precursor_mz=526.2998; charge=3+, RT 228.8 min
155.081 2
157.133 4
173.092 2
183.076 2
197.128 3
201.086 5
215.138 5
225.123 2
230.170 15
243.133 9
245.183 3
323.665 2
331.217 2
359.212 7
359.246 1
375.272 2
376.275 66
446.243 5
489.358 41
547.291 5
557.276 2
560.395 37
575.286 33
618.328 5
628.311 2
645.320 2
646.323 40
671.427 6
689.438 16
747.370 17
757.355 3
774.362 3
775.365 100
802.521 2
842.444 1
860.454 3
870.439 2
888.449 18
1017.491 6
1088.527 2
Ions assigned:
ion	m/z
b(5)	775.365
y(1)	376.275
y(2)	489.358
b(4)	646.323
y(3)	560.395
b(3)	575.286
b(6)	888.449
a(5)	747.370
y(4)	689.438
tag ion	230.170
internal EL	243.133
b(1)	359.212
b(7)	1017.491
y(4)-H2O	671.427
internal EL-CO	215.138
a(4)	618.328
b(2)	446.243
internal EA	201.086
a(3)	547.291
a(6)	860.454
b(5)-H2O	757.355
y(2)++	245.183
y(5)	802.521
internal EA-CO	173.092
b(8)	1088.527
b(4)-H2O	628.311
b(6)-H2O	870.439
a(1)	331.217
internal EL-H2O	225.123
b(3)-H2O	557.276
internal EA-H2O	183.076
y(1)-NH3	359.246
Sequences that fit: {"[TMT6plex]-ESEAELEALK[TMT6plex]": "99%"}
Modified residues: a TMT 6/10/11-plex tag on the N-terminus and a TMT 6/10/11-plex tag on K10
Chemical formula: C63[13C]8H119N13[15N]2O24
Calculated mass: 1575.8761 Da
Neutral mass: 1575.878 Da
Stretches of unproven order: none

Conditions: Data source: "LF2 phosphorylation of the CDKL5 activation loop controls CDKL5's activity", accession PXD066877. The sample under study is from Chlamydomonas reinhardtii. Sample details: method: TMT 6-plex, Q Exactive Plus. Enzyme used for proteolysis: trypsin. The fragmentation method was HCD.